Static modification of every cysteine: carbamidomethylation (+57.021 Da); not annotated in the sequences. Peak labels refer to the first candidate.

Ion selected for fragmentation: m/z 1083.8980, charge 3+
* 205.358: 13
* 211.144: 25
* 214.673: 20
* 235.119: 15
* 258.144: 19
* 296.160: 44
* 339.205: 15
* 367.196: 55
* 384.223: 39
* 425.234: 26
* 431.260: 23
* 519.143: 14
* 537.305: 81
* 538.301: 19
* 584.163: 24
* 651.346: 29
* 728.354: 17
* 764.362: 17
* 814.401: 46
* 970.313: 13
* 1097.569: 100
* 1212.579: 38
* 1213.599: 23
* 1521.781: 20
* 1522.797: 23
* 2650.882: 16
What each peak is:
211.144	internal-IP
235.119	internal-PH
258.144	y2-NH3
296.160	b3
367.196	b4
425.234	internal-PLVD
431.260	y4
537.305	b5
651.346	y6
814.401	y7
1097.569	y10
1212.579	y11
1521.781	y14
1522.797	b14-H2O
Candidate: (-17.03)-QIAAK(+42.01)IDSIPHLNNSTPLVDPSVYGYGVQK
P(correct): 0.90
Modified residues: cyclisation to pyroglutamate on the N-terminus and acetylation on K5
Protein: Far upstream element-binding protein 3 (FUBP3, Q96I24)
Position in protein: 28-57
Residues whose order the peaks leave open: Q1-A3, I6-T16, P17-V19, P21-V23, G25-Y26, G27-K30

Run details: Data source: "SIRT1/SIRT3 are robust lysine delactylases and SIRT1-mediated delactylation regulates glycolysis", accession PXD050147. The sample is from Homo sapiens. Recorded for this sample: strain: HepG2; material: cells; health: hepatoblastoma; genotype: wild type; extract: lysine acetylation peptide enrichment (pan anti-Kac). The digesting enzyme was trypsin. Fragmentation by HCD; spectra measured on Q Exactive HF.